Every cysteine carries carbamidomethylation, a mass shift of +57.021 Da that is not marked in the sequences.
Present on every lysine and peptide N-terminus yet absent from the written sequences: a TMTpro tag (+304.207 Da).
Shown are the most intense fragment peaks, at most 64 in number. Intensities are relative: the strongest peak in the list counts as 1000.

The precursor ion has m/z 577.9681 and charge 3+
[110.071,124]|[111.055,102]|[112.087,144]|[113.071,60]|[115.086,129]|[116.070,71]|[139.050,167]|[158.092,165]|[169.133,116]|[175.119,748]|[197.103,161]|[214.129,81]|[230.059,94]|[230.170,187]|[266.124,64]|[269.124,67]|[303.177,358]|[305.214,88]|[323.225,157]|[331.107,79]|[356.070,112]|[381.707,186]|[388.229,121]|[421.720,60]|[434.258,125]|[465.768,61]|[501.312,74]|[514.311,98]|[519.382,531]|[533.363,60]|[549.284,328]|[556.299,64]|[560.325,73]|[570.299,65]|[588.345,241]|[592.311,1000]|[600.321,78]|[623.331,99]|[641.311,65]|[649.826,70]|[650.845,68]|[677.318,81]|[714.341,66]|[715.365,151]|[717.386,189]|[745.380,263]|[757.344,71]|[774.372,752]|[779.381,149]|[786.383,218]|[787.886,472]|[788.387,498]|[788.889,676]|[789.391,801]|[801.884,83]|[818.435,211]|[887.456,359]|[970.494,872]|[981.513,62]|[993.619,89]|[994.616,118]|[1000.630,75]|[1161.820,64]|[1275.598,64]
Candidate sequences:
#1 EDGRPVPSGTQ(+0.98)QR - 98%
Mods: deamidation on Q11 | Molecular formula: C65[13C]7H119N21[15N]2O26 | Mass error: -2.7 ppm | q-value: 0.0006 | From protein: Basement membrane-specific heparan sulfate proteoglycan core protein (HSPG2, P98160) | Position in protein: 1713-1725 | Taxon: Homo sapiens | Measured neutral mass: 1730.882 Da
Peak identities: 112.087 [imm. R-NH3], 158.092 [y1-NH3], 175.119 [y1], 214.129 [int GR], 303.177 [y2], 305.214 [cleaved tag], 381.707 [b4²⁺], 421.720 [b5-NH3²⁺], 434.258 [b1], 549.284 [b2], 592.311 [y11²⁺], 600.321 [b9²⁺], 641.311 [y12-NH3²⁺], 649.826 [y12²⁺], 650.845 [b10²⁺], 677.318 [y6], 715.365 [b11²⁺], 745.380 [b4-NH3], 757.344 [y7-NH3], 774.372 [y7], 970.494 [y9]

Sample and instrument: The sample analysed here came from Homo sapiens. Cleaved with trypsin. Recorded with HCD fragmentation (instrument: Orbitrap Exploris 480).